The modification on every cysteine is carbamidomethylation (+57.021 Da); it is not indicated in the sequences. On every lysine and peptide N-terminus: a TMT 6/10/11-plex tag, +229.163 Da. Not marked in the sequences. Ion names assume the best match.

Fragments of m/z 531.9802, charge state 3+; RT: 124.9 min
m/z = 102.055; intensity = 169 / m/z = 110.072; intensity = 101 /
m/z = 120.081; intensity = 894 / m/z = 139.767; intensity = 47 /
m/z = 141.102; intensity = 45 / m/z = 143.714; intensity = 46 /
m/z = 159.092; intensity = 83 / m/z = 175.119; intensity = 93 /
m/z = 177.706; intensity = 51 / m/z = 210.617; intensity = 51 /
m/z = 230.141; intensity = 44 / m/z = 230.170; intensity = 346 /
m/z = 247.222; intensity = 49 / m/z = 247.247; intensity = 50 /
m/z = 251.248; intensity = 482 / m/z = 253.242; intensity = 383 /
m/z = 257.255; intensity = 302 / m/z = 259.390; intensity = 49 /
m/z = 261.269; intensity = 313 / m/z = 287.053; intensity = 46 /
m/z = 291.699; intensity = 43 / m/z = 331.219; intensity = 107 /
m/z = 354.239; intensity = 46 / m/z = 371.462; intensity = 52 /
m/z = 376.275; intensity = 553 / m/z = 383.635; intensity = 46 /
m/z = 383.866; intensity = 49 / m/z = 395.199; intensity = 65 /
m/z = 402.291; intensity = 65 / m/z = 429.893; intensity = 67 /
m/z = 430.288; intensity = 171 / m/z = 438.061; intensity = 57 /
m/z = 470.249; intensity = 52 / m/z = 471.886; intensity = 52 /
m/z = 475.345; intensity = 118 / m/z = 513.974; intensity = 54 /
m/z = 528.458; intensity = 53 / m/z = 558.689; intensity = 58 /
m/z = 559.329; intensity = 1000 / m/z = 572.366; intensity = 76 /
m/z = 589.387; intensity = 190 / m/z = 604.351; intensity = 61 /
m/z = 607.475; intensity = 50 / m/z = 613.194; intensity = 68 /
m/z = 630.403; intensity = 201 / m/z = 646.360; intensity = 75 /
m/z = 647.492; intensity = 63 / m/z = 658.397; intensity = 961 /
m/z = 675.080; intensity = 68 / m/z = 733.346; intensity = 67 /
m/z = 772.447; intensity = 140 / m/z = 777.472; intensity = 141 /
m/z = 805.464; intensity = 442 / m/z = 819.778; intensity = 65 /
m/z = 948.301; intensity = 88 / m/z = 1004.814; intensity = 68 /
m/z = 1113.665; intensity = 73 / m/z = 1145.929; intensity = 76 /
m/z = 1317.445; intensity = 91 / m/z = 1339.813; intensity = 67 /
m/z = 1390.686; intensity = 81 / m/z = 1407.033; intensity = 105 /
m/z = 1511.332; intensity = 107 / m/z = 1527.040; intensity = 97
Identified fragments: y1 = 376.275 | y2 = 475.345 | y3 = 589.387 | b1 = 331.219 | b2 = 430.288 | b3 = 559.329 | b4 = 658.397 | b5 = 805.464 | y3-NH3 = 572.366 | y5-NH3 = 772.447 | a2 = 402.291 | a4 = 630.403 | a5 = 777.472 | imm(E) = 102.055 | imm(F) = 120.081 | whole tag = 230.170
Ranking: {"TVEVFEANVK": "99%"}
Mods: only the fixed ones | Elemental formula: C67[13C]8H122N14[15N]2O21 | Precursor error: +0.5 ppm | Explained intensity: 56% | Backbone bonds with an ion: 8 of 9 | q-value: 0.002 | Source protein: G8 domain-containing protein (MGAL_10B015038, A0A8B6BGH7) | Species: Mytilus galloprovincialis | Measured neutral mass: 1592.919 Da

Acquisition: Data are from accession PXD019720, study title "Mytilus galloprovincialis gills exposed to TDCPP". Source organism: Mytilus galloprovincialis. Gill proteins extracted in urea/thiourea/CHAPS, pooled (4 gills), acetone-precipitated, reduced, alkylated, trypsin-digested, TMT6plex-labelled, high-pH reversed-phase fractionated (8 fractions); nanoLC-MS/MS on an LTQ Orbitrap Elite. Experimental condition: run type: fraction series; material: gills; mixed conditions: control, solvent control (acetone) and TDCPP 10 µg/L at 7 and 28 days; extract: high pH reversed-phase peptide fraction; fraction: fraction 4. Proteolysis was carried out with trypsin. Mass spectrometer: LTQ Orbitrap Elite.